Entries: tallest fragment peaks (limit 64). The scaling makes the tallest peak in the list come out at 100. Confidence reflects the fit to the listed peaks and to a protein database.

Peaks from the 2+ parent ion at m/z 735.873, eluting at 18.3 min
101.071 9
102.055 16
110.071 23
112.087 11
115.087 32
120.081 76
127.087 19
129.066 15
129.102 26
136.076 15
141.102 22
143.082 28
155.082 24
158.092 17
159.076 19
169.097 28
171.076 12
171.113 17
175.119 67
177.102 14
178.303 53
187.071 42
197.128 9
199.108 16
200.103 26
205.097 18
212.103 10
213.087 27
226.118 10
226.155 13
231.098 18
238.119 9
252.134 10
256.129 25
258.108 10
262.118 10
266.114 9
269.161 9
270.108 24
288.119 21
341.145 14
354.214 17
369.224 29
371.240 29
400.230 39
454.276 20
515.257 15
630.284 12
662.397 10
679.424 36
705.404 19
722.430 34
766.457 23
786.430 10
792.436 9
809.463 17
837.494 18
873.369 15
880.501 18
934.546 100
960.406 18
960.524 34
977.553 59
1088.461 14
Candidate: no peptide assigned
Neutral mass: 1469.731 Da

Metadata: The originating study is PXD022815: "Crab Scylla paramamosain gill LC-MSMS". Material from Scylla paramamosain was analysed. The protease here was trypsin. MS2 spectra: HCD, acquired on Orbitrap Fusion Lumos.